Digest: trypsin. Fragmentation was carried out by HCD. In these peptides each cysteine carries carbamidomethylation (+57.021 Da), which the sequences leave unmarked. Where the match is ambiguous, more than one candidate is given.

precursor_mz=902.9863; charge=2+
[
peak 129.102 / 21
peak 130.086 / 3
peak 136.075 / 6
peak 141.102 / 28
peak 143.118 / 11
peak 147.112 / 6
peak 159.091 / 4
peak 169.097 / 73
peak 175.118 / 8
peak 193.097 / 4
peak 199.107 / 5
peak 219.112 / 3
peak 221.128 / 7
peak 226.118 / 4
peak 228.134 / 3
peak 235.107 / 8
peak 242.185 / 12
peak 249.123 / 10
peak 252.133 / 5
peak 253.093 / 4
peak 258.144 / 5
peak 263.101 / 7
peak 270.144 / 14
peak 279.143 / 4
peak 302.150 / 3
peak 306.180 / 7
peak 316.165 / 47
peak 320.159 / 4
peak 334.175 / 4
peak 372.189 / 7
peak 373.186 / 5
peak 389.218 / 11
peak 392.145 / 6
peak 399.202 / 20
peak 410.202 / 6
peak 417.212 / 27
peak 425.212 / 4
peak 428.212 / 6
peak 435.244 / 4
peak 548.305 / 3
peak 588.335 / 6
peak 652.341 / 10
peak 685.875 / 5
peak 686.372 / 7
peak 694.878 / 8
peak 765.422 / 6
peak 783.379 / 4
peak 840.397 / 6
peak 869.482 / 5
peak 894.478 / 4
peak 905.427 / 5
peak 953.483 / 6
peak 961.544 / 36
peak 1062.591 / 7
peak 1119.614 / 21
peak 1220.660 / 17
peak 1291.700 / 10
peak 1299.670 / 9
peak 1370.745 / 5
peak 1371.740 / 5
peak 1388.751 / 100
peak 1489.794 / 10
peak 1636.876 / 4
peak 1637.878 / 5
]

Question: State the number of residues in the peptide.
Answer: Length: 18 residues.

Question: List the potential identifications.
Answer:
1) PAFTPATGTPVLGGLSYR	very strong

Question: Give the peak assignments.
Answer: immonium Y 136.08; a2 141.10; b2 169.10; y1 175.12; int. TP 199.11; int. AF 219.11; int. FT-CO 221.13; int. LGG 228.13; int. FT 249.12; int. TPA-H2O 252.13; int. GLS 258.14; int. TPA 270.14; int. AFT-H2O 302.15; b3 316.17; int. AFT 320.16; a4 389.22; b4-H2O 399.20; b4 417.21; y3 425.21; int. PATGT 428.21; y6 652.34; y14-H2O++ 685.88; y14-NH3++ 686.37; y14++ 694.88; y7 765.42; y9 961.54; y10 1062.59; y11 1119.61; y12 1220.66; y13 1291.70; y14-H2O 1370.75; y14-H2O isotope 1371.74; y14 1388.75; y15 1489.79; y16 1636.88; y16 isotope 1637.88